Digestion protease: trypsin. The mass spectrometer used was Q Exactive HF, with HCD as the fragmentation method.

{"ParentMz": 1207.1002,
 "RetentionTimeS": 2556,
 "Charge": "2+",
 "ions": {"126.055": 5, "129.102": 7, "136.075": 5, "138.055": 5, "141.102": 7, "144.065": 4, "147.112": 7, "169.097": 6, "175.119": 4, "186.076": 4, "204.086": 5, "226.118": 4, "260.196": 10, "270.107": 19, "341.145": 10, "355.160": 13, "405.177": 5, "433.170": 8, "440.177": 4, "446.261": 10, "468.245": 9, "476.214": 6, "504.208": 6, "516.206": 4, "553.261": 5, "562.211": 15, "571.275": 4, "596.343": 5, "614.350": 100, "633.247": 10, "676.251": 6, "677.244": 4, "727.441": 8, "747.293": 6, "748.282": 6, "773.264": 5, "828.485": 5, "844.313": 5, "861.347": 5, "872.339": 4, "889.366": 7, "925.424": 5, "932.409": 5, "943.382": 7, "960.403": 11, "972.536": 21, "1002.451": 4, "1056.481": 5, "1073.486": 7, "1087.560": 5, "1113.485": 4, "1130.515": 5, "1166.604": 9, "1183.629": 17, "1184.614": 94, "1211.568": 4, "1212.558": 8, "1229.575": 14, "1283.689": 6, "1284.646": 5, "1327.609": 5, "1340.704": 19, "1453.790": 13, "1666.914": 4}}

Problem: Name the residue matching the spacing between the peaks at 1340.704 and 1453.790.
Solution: Difference 113.086, in line with leucine or isoleucine (L/I) (residue mass 113.084).

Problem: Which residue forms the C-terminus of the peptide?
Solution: That is lysine (K).

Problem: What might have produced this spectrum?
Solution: APGDYENGGVLGVPN(deam)GSTLPAGELK (prob. 99%)

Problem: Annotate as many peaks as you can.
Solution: 129.102 = y1-H2O | 136.075 = Y immonium | 141.102 = a2 | 147.112 = y1 | 169.097 = b2 | 226.118 = b3 | 260.196 = y2 | 270.107 = int. PGD | 341.145 = b4 | 355.160 = int. PAGE | 433.170 = int. PGDY | 446.261 = y4 | 468.245 = int. PAGEL | 476.214 = a5 | 504.208 = b5 | 562.211 = int. PGDYE | 571.275 = int. PN(deam)GSTL | 596.343 = y6-H2O | 614.350 = y6 | 633.247 = b6 | 676.251 = int. PGDYEN | 727.441 = y7 | 747.293 = b7 | 828.485 = y8 | 844.313 = b9-NH3 | 932.409 = a10 | 943.382 = b10-NH3 | 960.403 = b10 | 972.536 = y10 | 1073.486 = b11 | 1087.560 = y11 | 1113.485 = b12-NH3 | 1130.515 = b12 | 1166.604 = y12-H2O | 1184.614 = y12 | 1211.568 = b13-H2O | 1212.558 = b13-NH3 | 1229.575 = b13 | 1283.689 = y13 | 1340.704 = y14 | 1453.790 = y15 | 1666.914 = y18